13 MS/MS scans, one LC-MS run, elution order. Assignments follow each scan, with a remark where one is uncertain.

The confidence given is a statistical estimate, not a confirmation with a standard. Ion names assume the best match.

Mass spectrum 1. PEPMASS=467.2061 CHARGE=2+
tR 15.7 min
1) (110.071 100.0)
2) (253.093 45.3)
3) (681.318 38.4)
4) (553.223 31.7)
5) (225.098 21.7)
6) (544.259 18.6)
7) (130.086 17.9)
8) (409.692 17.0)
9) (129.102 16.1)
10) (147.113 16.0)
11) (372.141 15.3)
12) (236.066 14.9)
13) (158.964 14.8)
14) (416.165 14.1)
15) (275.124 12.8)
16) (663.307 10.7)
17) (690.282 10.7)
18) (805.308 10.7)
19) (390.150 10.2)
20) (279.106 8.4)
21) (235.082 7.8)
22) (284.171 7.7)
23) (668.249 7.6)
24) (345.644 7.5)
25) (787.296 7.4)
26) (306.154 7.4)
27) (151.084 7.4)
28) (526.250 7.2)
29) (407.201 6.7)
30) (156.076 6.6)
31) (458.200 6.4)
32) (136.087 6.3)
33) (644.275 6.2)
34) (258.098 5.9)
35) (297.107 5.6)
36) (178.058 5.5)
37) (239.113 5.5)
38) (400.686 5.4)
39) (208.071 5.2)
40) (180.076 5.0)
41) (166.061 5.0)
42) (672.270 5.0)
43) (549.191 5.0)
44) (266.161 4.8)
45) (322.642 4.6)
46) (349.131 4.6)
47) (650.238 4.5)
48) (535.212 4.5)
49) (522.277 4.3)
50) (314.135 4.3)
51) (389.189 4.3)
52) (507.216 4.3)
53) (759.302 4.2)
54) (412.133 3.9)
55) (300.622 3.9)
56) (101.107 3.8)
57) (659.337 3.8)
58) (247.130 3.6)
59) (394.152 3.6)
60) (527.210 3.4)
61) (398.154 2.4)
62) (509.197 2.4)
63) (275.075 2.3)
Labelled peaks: none
Candidates: unassigned

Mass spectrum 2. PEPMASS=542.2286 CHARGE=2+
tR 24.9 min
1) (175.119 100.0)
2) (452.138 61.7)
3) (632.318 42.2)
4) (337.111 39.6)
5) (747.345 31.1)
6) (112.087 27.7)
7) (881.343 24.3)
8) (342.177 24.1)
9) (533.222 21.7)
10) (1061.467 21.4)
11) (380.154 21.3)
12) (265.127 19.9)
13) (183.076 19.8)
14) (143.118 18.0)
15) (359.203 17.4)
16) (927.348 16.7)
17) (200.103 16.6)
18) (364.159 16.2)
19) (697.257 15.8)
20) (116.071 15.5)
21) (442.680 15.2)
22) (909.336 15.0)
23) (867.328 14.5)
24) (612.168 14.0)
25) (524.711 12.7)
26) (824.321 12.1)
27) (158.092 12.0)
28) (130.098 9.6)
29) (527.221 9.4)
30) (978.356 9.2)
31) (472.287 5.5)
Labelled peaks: 175.12 = y1 +R | 359.20 = y3 +PS | 472.29 = y4 +L | 632.32 = y5 +C[+57.0215] | 747.35 = y6 +D | 442.68 = y7 2+ +D[+21.9819] | 200.10 = b2 +AQ | 337.11 = b3 +D[+21.9819] | 452.14 = b4 +D | 612.17 = b5 +C[+57.0215] | 909.34 = b8 +LPS | 158.09 = y1-NH3 | 342.18 = y3-NH3 | 867.33 = y7-NH3 | 183.08 = b2-NH3 | 881.34 = a8 | 533.22 = p-H2O 2+ | 112.09 = immonium R-NH3
Candidates:
* AQDDC[+57.0215]LPSR plus a sodium ion in place of a proton (+21.982 Da), site not determined | 90%

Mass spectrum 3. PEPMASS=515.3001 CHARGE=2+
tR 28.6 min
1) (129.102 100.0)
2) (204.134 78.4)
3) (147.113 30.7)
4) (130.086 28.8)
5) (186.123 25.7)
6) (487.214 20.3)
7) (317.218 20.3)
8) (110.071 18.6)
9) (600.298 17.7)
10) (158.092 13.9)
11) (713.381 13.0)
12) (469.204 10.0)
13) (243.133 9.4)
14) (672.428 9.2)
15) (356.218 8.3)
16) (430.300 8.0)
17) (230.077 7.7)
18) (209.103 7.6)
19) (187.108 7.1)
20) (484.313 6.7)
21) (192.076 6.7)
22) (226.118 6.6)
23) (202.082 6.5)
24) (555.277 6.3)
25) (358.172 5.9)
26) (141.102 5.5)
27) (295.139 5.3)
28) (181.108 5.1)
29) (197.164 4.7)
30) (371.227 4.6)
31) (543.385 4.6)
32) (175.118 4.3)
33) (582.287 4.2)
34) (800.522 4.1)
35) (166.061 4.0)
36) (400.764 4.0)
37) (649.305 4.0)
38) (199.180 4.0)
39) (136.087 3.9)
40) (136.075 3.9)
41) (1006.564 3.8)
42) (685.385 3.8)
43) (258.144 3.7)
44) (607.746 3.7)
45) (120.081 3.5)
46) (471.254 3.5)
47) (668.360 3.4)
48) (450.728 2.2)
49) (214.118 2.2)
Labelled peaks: 147.11 = y1 +K | 204.13 = y2 +G | 317.22 = y3 +I | 430.30 = y4 +L | 543.39 = y5 +L | 672.43 = y6 +E | 800.52 = y7 +K | 400.76 = y7 2+ | 230.08 = b2 +[+57.0215]-GD | 358.17 = b3 +K | 487.21 = b4 +E | 600.30 = b5 +L | 713.38 = b6 +L | 129.10 = y1-H2O | 130.09 = y1-NH3 | 186.12 = y2-H2O | 187.11 = y2-NH3 | 469.20 = b4-H2O | 582.29 = b5-H2O | 202.08 = a2 | 685.39 = a6 | 243.13 = internal-EL | 258.14 = internal-KE | 356.22 = internal-ELL | 371.23 = internal-KEL | 484.31 = internal-KELL
Candidates:
* [+57.0215]-GDKELLIGK | 75%

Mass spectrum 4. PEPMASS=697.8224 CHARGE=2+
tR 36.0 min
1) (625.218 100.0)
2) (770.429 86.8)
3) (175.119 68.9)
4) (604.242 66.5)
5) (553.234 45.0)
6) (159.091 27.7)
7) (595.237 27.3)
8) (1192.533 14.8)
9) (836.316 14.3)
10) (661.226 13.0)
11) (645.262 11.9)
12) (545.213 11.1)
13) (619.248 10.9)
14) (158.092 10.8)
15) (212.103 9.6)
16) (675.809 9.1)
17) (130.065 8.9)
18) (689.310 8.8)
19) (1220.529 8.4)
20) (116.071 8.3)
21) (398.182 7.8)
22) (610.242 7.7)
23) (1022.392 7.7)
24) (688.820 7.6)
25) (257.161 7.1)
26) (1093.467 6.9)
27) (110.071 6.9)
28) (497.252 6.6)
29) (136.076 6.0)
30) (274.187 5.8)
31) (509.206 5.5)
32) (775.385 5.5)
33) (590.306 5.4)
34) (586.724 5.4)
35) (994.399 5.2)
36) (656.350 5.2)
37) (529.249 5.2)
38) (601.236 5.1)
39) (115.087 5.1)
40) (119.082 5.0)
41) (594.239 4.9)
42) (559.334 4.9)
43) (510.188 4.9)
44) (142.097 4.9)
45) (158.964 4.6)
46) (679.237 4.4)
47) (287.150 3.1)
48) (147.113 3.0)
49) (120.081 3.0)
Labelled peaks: 175.12 = y1 +R | 274.19 = y2 +V | 559.33 = y4 +WV | 770.43 = y6 +PN | 625.22 = b6 | 836.32 = b8 +PN | 1022.39 = b9 +W | 1220.53 = b11 +VV | 158.09 = y1-NH3 | 257.16 = y2-NH3 | 656.35 = y5-NH3 | 994.40 = a9 | 1192.53 = a11 | 688.82 = p-H2O 2+ | 689.31 = p-NH3 2+ | 212.10 = internal-PN | 398.18 = internal-PNW | 497.25 = internal-PNWV | 159.09 = immonium W
Candidates:
* GTSQNDPNWVVR with a sodium ion in place of a proton (+21.982 Da) (unlocalised) | 30%

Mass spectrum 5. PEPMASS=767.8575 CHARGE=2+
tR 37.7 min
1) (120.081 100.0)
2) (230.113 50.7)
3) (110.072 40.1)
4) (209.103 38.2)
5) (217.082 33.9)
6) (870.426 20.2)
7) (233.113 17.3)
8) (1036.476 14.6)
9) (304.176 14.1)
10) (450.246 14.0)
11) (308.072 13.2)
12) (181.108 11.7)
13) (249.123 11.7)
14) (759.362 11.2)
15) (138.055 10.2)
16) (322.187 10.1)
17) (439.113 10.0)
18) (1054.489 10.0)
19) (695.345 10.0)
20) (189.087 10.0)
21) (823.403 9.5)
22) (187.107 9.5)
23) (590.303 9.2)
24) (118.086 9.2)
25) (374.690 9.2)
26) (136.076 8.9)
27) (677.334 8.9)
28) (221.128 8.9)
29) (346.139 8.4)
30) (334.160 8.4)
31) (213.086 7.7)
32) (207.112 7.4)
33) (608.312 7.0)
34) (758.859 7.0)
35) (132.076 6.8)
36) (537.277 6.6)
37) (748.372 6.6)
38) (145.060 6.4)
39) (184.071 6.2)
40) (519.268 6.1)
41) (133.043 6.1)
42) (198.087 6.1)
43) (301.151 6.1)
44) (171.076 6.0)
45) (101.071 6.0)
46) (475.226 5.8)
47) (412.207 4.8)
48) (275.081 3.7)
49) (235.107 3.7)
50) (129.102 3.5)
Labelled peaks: 118.09 = y1 +V | 233.11 = y2 +D | 334.16 = y3 +T | 209.10 = b2 +HA | 322.19 = b3 +L | 450.25 = b4 +Q | 537.28 = b5 +S | 608.31 = b6 +A | 695.35 = b7 +S | 823.40 = b9 +AG | 412.21 = b9 2+ | 1054.49 = b12 +SGS | 304.18 = b3-H2O | 519.27 = b5-H2O | 590.30 = b6-H2O | 677.33 = b7-H2O | 748.37 = b8-H2O | 374.69 = b8-H2O 2+ | 475.23 = b11-H2O 2+ | 1036.48 = b12-H2O | 181.11 = a2 | 758.86 = p-H2O 2+ | 145.06 = internal-GS | 189.09 = internal-TD-CO | 207.11 = internal-SF-CO | 217.08 = internal-TD | 221.13 = internal-FT-CO | 230.11 = internal-ASA | 235.11 = internal-SF | 249.12 = internal-FT | 101.07 = immonium Q | 110.07 = immonium H | 120.08 = immonium F | 759.36 = p-H2O 2+ isotope
Candidates:
* HALQSASAGSGSFTDV | 99%
Theoretical neutral mass: 1533.7059 Da; Precursor error: -3.6 ppm

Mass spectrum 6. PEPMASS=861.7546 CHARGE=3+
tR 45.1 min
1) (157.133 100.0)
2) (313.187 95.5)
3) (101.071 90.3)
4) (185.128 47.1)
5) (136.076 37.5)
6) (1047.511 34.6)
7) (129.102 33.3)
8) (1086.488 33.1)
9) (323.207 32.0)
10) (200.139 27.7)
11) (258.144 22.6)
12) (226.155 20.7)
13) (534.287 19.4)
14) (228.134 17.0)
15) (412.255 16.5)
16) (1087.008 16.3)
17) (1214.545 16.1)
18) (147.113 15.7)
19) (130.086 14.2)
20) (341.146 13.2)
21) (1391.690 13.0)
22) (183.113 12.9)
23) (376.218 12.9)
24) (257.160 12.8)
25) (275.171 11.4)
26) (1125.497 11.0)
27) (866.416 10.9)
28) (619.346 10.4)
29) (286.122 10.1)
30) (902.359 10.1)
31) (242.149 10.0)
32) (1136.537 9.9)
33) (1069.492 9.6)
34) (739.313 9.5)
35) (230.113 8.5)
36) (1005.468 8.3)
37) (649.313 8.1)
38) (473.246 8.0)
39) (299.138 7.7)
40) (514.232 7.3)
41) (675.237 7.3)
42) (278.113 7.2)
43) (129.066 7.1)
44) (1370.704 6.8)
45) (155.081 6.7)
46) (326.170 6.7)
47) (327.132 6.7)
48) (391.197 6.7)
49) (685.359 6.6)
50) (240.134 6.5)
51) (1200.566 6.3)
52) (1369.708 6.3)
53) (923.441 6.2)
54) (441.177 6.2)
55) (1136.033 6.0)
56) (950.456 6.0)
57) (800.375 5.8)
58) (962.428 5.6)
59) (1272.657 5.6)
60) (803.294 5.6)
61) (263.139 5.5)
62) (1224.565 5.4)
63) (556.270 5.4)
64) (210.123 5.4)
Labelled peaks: 147.11 = y1 +K | 275.17 = y2 +Q | 376.22 = y3 +T | 534.29 = y5 +SA | 649.31 = y6 +D | 950.46 = y9 +GMI | 1047.51 = y10 +P | 1272.66 = y12 +PK | 1369.71 = y13 +P | 685.36 = y13 2+ | 866.42 = y16 2+ +PD[+21.9819]Q | 923.44 = y17 2+ +N | 1136.03 = y20 2+ +VYY | 800.38 = y21 3+ +Q | 185.13 = b2 +AI | 313.19 = b3 +Q | 412.26 = b4 +V | 1086.49 = b9 | 1214.55 = b10 +Q | 129.10 = y1-H2O | 130.09 = y1-NH3 | 257.16 = y2-H2O | 258.14 = y2-NH3 | 157.13 = a2 | 155.08 = internal-PG | 200.14 = internal-QV-CO | 226.16 = internal-PK | 228.13 = internal-QV | 230.11 = internal-TQ | 242.15 = internal-IQ | 263.14 = internal-VY | 278.11 = internal-YN | 286.12 = internal-PGM | 299.14 = internal-YY-CO | 323.21 = internal-PPK | 327.13 = internal-YY | 391.20 = internal-QVY | 441.18 = internal-YYN | 514.23 = internal-PGMID | 101.07 = immonium Q | 136.08 = immonium Y | 1136.54 = y20 2+ isotope | 1370.70 = y13 isotope
Candidates:
* AIQVYYNPDQPPKPGMIDSATQK with a sodium ion in place of a proton (+21.982 Da); the site is not settled | 90%

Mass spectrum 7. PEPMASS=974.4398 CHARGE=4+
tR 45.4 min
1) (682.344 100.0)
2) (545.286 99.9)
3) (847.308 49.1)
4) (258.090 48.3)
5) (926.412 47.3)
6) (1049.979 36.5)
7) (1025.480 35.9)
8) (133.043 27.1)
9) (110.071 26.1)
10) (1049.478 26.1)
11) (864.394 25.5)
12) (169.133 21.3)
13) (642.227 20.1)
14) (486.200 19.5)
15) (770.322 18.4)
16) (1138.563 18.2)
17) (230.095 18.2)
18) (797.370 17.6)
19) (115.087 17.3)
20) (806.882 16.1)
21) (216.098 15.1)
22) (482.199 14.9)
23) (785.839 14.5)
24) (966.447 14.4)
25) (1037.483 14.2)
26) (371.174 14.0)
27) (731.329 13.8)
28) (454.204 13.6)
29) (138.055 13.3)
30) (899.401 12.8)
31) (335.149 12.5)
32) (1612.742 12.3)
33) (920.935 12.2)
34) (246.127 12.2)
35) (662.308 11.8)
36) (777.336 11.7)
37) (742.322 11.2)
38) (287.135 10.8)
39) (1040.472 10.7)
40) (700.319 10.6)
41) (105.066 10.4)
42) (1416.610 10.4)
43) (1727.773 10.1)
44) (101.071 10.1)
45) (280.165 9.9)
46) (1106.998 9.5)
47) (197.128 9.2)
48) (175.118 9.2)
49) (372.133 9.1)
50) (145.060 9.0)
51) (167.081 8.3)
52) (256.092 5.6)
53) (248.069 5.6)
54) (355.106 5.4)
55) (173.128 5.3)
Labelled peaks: 175.12 = y1 +R | 335.15 = y2 +C[+57.0215] | 545.29 = y4 +PL | 682.34 = y5 +H | 797.37 = y6 +D | 926.41 = y7 +E | 1025.48 = y8 +V | 1138.56 = y9 +L | 1612.74 = y14 | 806.88 = y14 2+ | 1727.77 = y15 +N[+0.9840] | 864.39 = y15 2+ | 920.94 = y16 2+ +L | 1049.48 = y18 2+ +PC[+57.0215] | 145.06 = b2 +GS | 482.20 = b5 +EAH | 642.23 = b6 +C[+57.0215] | 770.32 = b7 +K | 966.45 = b9 +PV | 1037.48 = b10 +A | 662.31 = b13 2+ +SQA | 742.32 = b14 2+ +C[+57.0215] | 785.84 = b15 2+ +S | 899.40 = b17 2+ +IN | 1040.47 = y18-H2O 2+ | 256.09 = b3-H2O | 454.20 = a5 | 169.13 = internal-PV-CO | 197.13 = internal-PV | 216.10 = internal-SQ | 230.10 = internal-PC[+57.0215]-CO | 248.07 = internal-C[+57.0215]S | 258.09 = internal-PC[+57.0215] | 287.14 = internal-ASQ | 371.17 = internal-PC[+57.0215]L | 372.13 = internal-NPC[+57.0215] | 486.20 = internal-PC[+57.0215]LN[+0.9840] | 101.07 = immonium Q | 110.07 = immonium H | 133.04 = immonium C(cam) | 1049.98 = y18 2+ isotope
Candidates:
* GSEAHC[+57.0215]KPVASQAC[+57.0215]SINPC[+57.0215]LN[+0.9840]GGSC[+57.0215]LLVEDHPLC[+57.0215]R | 90%
Theoretical neutral mass: 3893.7376 Da; Precursor error: -1.9 ppm

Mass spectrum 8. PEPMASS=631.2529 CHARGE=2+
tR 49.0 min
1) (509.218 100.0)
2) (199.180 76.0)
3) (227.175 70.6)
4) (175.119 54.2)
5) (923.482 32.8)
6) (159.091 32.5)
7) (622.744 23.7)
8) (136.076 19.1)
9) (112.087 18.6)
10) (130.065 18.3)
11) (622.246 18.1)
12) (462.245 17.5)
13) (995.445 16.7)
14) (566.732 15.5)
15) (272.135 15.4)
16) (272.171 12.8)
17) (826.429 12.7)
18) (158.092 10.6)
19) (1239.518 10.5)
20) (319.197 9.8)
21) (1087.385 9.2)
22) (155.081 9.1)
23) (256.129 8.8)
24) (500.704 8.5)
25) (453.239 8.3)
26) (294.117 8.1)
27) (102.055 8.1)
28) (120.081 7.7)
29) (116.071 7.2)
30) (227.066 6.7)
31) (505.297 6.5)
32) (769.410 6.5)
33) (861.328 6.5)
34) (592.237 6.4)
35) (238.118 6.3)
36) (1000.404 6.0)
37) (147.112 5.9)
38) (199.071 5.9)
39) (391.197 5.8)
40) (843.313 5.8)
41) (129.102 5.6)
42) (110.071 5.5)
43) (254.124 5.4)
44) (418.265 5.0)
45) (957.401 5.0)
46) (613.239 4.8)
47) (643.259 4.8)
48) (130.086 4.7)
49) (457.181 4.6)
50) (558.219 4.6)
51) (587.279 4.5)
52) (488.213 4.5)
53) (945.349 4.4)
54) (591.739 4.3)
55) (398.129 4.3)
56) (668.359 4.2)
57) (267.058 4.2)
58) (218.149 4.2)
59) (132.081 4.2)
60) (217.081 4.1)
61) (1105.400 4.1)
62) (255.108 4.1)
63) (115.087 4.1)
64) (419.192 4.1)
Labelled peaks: none
Candidates: none found

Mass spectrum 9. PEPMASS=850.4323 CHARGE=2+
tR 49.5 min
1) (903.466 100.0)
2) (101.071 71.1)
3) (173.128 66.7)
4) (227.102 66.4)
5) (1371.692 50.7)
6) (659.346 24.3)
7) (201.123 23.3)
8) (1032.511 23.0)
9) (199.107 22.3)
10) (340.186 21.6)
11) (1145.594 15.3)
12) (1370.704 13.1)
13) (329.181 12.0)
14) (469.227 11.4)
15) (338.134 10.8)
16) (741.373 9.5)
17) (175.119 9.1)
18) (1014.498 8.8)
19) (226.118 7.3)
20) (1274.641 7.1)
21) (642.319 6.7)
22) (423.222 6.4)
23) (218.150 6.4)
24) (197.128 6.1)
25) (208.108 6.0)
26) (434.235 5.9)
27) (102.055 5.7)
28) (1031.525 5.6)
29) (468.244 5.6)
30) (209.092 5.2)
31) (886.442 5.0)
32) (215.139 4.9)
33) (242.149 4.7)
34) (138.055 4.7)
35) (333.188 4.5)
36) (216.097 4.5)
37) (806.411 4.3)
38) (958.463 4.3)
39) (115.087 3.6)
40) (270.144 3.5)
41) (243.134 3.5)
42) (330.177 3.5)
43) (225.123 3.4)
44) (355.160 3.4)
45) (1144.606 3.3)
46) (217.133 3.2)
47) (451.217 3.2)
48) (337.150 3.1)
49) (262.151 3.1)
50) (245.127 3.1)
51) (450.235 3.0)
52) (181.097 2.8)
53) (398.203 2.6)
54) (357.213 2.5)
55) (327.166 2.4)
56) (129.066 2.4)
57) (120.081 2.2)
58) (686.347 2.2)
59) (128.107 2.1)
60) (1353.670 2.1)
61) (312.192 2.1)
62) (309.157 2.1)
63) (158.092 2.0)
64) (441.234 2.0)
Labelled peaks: 175.12 = y1 +R | 262.15 = y2 +S | 333.19 = y3 +A | 434.24 = y4 +T | 659.35 = y6 +PQ | 806.41 = y7 +F | 903.47 = y8 +P | 1032.51 = y9 +Q[+0.9840] | 1145.59 = y10 +I | 1274.64 = y11 +E | 1371.69 = y12 +P | 686.35 = y12 2+ | 201.12 = b2 +SL | 329.18 = b3 +Q | 158.09 = y1-NH3 | 245.13 = y2-NH3 | 642.32 = y6-NH3 | 886.44 = y8-NH3 | 1014.50 = y9-H2O | 1353.67 = y12-H2O | 741.37 = y13-H2O 2+ | 173.13 = a2 | 199.11 = internal-PE-CO | 209.09 = internal-PE-H2O | 215.14 = internal-EI-CO | 225.12 = internal-EI-H2O | 226.12 = internal-QP | 227.10 = internal-PE | 242.15 = internal-LQ | 243.13 = internal-EI | 309.16 = internal-PQT-H2O | 327.17 = internal-PQT | 337.15 = internal-QPE-H2O | 340.19 = internal-PEI | 355.16 = internal-QPE | 398.20 = internal-PQTA | 468.24 = internal-LQPE | 469.23 = internal-PEIQ[+0.9840] | 101.07 = immonium Q | 102.06 = immonium E | 120.08 = immonium F
Candidates:
* SLQPEIQ[+0.9840]PFPQTASR | 99%
Theoretical neutral mass: 1698.8577 Da; Precursor error: -4.5 ppm

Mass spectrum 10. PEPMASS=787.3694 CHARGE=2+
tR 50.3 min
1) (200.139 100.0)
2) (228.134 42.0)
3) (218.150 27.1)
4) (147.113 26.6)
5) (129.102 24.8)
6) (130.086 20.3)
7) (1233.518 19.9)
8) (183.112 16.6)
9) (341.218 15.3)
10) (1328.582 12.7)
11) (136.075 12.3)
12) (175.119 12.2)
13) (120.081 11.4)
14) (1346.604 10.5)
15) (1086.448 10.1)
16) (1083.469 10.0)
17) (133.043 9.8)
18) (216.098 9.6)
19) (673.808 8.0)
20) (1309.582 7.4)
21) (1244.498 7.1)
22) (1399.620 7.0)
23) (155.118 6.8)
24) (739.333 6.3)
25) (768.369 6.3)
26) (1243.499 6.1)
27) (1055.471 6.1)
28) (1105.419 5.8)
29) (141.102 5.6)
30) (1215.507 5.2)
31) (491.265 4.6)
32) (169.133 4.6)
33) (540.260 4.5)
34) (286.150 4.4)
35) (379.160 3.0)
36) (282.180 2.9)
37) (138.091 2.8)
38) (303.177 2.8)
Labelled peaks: 147.11 = y1 +K | 218.15 = y2 +A | 491.27 = y4 +C[+57.0215]L | 1086.45 = y9 | 1233.52 = y10 +F | 1346.60 = y11 +L | 673.81 = y11 2+ | 228.13 = b2 +NL | 341.22 = b3 +L | 739.33 = b6 +FND[+21.9819] | 1083.47 = b9 +NTE | 1243.50 = b10 +C[+57.0215] | 129.10 = y1-H2O | 130.09 = y1-NH3 | 1215.51 = y10-H2O | 1328.58 = y11-H2O | 200.14 = a2 | 1055.47 = a9 | 216.10 = internal-NT | 120.08 = immonium F | 133.04 = immonium C(cam) | 1244.50 = b10 isotope
Candidates:
* NLLFNDNTEC[+57.0215]LAK and a sodium ion in place of a proton (+21.982 Da), position not fixed by the fragments | 90%

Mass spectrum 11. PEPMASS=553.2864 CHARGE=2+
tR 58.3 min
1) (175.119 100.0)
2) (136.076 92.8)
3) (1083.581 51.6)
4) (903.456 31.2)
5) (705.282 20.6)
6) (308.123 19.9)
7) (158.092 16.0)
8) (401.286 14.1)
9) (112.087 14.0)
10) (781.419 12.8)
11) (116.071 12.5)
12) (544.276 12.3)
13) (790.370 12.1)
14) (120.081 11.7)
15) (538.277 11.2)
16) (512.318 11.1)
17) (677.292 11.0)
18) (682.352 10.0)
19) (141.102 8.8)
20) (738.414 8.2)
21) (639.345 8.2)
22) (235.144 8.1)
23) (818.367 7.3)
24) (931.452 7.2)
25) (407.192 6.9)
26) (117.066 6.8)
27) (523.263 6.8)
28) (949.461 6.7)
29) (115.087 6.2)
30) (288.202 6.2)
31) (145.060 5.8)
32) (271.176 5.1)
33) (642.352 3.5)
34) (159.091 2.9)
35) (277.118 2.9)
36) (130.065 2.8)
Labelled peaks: 175.12 = y1 +R | 288.20 = y2 +L | 401.29 = y3 +L | 145.06 = b2 +SG | 308.12 = b3 +Y | 407.19 = b4 +V | 705.28 = b6 +FE[+21.9819] | 818.37 = b7 +L | 931.45 = b8 +L | 158.09 = y1-NH3 | 271.18 = y2-NH3 | 682.35 = y5-NH3 | 781.42 = y6-NH3 | 117.07 = a2 | 677.29 = a6 | 790.37 = a7 | 903.46 = a8 | 544.28 = p-H2O 2+ | 112.09 = immonium R-NH3 | 120.08 = immonium F | 136.08 = immonium Y
Candidates:
* SGYVFELLR + a sodium ion in place of a proton (+21.982 Da) (site open) | 90%

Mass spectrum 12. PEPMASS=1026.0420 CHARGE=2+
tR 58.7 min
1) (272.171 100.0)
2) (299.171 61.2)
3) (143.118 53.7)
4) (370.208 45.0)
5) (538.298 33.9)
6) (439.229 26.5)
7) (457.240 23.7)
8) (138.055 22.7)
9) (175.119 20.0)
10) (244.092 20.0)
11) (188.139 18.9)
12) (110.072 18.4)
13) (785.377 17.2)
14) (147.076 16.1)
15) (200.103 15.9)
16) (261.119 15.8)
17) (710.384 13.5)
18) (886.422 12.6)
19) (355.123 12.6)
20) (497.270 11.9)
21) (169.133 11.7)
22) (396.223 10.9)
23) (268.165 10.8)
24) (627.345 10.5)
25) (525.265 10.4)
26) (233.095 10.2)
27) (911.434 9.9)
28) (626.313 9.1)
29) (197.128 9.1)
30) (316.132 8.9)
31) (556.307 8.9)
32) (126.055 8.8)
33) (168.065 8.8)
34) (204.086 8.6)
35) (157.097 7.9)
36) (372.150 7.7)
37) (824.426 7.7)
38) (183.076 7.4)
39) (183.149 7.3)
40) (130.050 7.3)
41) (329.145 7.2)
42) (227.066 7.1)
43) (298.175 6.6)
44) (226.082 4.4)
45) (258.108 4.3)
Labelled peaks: 147.08 = y1 +Q | 261.12 = y2 +N | 785.38 = y7 | 886.42 = y8 +T | 299.17 = b2 +[+57.0215]-IQ | 370.21 = b3 +A | 457.24 = b4 +S | 556.31 = b5 +V | 627.35 = b6 +A | 130.05 = y1-NH3 | 244.09 = y2-NH3 | 372.15 = y3-H2O | 439.23 = b4-H2O | 538.30 = b5-H2O | 710.38 = b7-H2O | 824.43 = b8-H2O | 143.12 = a1 | 169.13 = internal-PV-CO | 197.13 = internal-PV | 200.10 = internal-QA | 258.11 = internal-QE | 268.17 = internal-PVA | 298.18 = internal-TPV | 329.15 = internal-AQE | 396.22 = internal-PVAQ | 525.27 = internal-PVAQE
Candidates:
* [+57.0215]-IQASVATNPIITPVAQENQ | 75%

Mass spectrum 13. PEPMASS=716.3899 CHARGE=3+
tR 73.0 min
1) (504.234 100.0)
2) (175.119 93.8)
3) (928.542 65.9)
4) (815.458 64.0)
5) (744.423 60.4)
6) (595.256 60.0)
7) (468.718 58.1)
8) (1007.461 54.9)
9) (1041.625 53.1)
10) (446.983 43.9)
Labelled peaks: 175.12 = y1 +R | 744.42 = y6 | 815.46 = y7 +A | 928.54 = y8 +L | 1041.63 = y9 +L | 595.26 = b6 | 468.72 = b9 2+ +INN | 1007.46 = b10 +A | 504.23 = b10 2+
Candidates:
* [+57.0215]-AHGGTNINNAVLLAVELLDR | 30%
* AH[+57.0215]GGTNINNAVLLAVELLDR | 5%
These differ only in where the modification sits.

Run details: The sample under study is from Mus musculus. Experimental condition: strain: CD1; material: plasma; extract: heparin-bound fraction; health: normal pancreas. The digestion used trypsin. The spectra were recorded on Q Exactive.